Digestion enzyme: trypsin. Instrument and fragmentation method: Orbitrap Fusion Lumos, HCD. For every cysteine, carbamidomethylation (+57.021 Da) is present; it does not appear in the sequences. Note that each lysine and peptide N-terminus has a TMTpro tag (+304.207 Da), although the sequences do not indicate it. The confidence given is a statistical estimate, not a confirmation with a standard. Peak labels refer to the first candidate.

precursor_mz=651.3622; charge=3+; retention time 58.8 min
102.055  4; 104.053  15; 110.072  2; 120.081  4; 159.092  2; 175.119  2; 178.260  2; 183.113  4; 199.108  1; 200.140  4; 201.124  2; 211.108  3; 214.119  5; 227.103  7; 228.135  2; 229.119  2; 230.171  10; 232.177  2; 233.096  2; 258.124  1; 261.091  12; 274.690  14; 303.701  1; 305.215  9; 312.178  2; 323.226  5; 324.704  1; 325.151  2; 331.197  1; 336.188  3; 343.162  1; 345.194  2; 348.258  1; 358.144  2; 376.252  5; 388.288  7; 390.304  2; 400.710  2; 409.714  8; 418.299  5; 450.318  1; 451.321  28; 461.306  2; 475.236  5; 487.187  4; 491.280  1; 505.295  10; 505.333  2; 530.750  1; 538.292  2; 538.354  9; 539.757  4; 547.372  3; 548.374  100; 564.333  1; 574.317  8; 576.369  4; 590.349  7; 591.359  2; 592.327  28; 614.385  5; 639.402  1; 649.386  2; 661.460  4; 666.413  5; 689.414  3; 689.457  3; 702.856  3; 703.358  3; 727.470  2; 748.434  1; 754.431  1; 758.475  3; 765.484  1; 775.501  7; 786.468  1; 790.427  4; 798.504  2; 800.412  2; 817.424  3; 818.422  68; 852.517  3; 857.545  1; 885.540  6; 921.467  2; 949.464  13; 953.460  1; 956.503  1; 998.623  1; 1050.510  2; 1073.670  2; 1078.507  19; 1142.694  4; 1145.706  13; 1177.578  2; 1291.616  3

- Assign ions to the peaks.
  451.32 -> y1, 548.37 -> y2, 274.69 -> y2++, 661.46 -> y3, 775.50 -> y4, 376.25 -> b1, 505.30 -> b2, 592.33 -> b3, 818.42 -> b5, 949.46 -> b6, 1078.51 -> b7, 1177.58 -> b8, 1291.62 -> b9, 758.48 -> y4-NH3, 857.55 -> y5-NH3, 574.32 -> b3-H2O, 800.41 -> b5-H2O, 348.26 -> a1, 564.33 -> a3, 790.43 -> a5, 921.47 -> a6, 1050.51 -> a7, 199.11 -> int PE-CO, 200.14 -> int NL-CO, 201.12 -> int EV-CO, 211.11 -> int EV-H2O, 214.12 -> int VN, 227.10 -> int PE, 228.14 -> int NL, 229.12 -> int EV, 233.10 -> int EM-CO, 261.09 -> int EM, 325.15 -> int EVN-H2O, 343.16 -> int EVN, 358.14 -> int PEM, 487.19 -> int PEME, 102.06 -> immonium E, 104.05 -> immonium M, 305.22 -> intact tag

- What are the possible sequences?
  AESPEMEVNLPK
How sure: confident

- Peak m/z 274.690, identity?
  For m/z 274.690, the assignment is y2++: the last 2 residues (PK), charge 2+.

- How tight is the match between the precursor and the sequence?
  The mass error is +3.4 ppm, as the calculated m/z is 651.3600.

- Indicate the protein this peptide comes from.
  AHNAK nucleoprotein (Ahnak, E9Q616), residues 891 to 902.

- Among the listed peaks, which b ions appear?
  b1, b2, b3, b5, b6, b7, b8 and b9.